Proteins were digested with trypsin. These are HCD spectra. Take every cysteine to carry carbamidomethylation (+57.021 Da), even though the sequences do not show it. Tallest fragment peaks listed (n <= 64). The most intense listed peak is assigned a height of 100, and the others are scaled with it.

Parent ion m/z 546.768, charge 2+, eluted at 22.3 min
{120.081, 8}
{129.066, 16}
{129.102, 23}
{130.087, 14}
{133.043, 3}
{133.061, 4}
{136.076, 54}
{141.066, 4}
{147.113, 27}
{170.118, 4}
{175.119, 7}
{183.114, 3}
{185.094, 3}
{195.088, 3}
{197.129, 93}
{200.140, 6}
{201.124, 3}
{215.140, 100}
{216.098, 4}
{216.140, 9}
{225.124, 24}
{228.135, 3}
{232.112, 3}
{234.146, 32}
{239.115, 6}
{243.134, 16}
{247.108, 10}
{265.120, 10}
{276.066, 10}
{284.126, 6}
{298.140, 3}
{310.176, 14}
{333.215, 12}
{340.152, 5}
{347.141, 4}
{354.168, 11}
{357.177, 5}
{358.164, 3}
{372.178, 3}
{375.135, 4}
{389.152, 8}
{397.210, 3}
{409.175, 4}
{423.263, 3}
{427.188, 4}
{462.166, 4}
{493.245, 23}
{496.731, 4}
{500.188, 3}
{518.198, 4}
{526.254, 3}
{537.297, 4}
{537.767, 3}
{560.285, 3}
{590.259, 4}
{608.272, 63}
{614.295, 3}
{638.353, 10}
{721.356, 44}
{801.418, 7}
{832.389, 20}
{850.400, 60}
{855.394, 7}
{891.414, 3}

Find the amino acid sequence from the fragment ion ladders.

Neutral mass 1091.521 Da (precursor m/z 546.768, 2+).

The y ions, taken from the C-terminus, build up from water plus a proton (19.018):
y1 147.113: +128.095 = K
y2 234.146: +87.033 = S
y3 333.215: +99.069 = V
y4 493.245: +160.030 = C(+57.02)
y5 608.272: +115.027 = D
y6 721.356: +113.084 = L/I
y7 850.400: +129.044 = E
Gap from the last y ion to MH+: 242.13 = a gap, perhaps E + L/I, or K + N

The b series goes from the N-terminus, and its starting value is a proton (1.007):
b2 243.134: +242.127 = a gap, perhaps E + L/I, or K + N
b3 372.178: +129.044 = E

The steps fix {242.127}ELDCVSK, where a mass stands for residues that they leave open. I and L are not distinguished.

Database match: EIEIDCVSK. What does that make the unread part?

242.127 = EI (calculated 242.127)
Calculated mass 1091.517 Da; observed 1091.521 Da.

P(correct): 0.99
Labelled peaks:
215.140,a2
608.272,y5
850.400,y7
721.356,y6
234.146,y2
147.113,y1
225.124,b2-H2O
493.245,y4
129.102,y1-H2O
832.389,y7-H2O
243.134,b2
130.087,y1-NH3
333.215,y3
354.168,b3-H2O
276.066,DC internal
389.152,IDC internal
340.152,EID-H2O internal
375.135,DCV internal
462.166,DCVS internal
347.141,CVS internal
590.259,y5-H2O
133.043,imm(C(cam))
372.178,b3
358.164,EID internal
537.767,precursor-H2O(2+)